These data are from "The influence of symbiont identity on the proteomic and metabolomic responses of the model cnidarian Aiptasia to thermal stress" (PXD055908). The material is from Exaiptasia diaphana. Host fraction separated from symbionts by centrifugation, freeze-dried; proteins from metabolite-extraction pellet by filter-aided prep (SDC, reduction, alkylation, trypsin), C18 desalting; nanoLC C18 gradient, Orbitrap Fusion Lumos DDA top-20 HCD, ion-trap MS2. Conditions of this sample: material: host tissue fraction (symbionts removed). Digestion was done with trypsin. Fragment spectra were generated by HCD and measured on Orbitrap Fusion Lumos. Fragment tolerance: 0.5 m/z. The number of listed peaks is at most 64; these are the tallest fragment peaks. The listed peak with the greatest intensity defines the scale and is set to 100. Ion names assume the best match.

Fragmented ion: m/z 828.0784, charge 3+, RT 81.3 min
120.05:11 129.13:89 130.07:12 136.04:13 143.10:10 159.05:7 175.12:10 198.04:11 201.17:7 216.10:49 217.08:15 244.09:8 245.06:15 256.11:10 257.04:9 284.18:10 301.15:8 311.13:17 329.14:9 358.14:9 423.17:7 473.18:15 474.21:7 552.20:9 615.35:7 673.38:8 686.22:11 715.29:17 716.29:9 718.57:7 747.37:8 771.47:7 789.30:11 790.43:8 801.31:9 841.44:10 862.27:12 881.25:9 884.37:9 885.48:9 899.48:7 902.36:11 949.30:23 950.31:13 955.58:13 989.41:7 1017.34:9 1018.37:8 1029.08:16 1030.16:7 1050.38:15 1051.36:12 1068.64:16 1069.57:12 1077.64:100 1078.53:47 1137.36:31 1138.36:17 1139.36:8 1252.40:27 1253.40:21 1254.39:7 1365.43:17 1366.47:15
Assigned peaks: 1077.64 [y18++], 1137.36 [y9], 1252.40 [y10], 949.30 [y7], 1253.40 [y10 M+1], 715.29 [y5], 1365.43 [y11], 1138.36 [y9 M+1], 311.13 [b3-H2O], 1029.08 [y17++], 1366.47 [y11 M+1], 1050.38 [y8], 955.58 [y16++], 136.04 [immonium Y], 950.31 [y7 M+1], 1051.36 [y8 M+1], 862.27 [y6], 120.05 [immonium F], 902.36 [b8], 686.22 [b6], 175.12 [y1], 841.44 [y14++], 884.37 [b16++ or b8-H2O], 552.20 [y4], 801.31 [b7], 329.14 [b3], 716.29 [y5 M+1], 358.14 [y5++], 301.15 [a3], 747.37 [y12++], 673.38 [b12++], 423.17 [y3], 718.57 [y18+++], 989.41 [b9], 201.17 [b2]
Assignment: [+42.0106]-ASKPFLDTSKLDSTSFYETFR, secure, 99%
Monoisotopic mass: 2481.2064 Da; Matched intensity: 55%; Bond coverage: 18 of 20; Protein's organism: Exaiptasia diaphana; Order not shown by the fragments: A1-S2, T19-F20